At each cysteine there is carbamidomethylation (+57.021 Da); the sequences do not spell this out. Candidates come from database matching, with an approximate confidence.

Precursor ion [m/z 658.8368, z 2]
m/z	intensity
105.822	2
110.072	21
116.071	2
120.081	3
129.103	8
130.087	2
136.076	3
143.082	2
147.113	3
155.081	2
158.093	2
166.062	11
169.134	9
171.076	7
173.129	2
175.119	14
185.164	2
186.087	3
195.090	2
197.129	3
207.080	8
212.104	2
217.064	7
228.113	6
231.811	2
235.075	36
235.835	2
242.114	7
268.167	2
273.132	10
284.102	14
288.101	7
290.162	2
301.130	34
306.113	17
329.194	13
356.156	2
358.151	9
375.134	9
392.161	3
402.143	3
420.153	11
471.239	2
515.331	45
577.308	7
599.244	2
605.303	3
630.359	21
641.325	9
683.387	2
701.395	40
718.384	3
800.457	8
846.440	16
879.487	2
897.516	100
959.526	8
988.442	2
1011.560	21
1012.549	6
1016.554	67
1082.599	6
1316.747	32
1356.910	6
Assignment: YHGIQIFEGPR, probability 90%
Precursor error: -6.3 ppm | Explained intensity: 30% | Backbone bonds with an ion: 8 of 10
Annotated peaks: [(1016.554, "y9"), (301.130, "b2"), (110.072, "imm. H"), (846.440, "y7"), (175.119, "y1"), (329.194, "y3"), (273.132, "a2"), (358.151, "b3"), (959.526, "y8"), (577.308, "y10++"), (120.081, "imm. F"), (605.303, "y5"), (136.076, "imm. Y"), (718.384, "y6"), (471.239, "b4"), (158.093, "y1-NH3")]

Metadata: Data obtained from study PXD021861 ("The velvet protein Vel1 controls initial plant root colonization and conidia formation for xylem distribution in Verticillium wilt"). Taxon: Verticillium dahliae JR2. Protease for the digest: trypsin. Instrument | Q Exactive HF. Charge deconvolution was applied to those fragments whose charge was readable.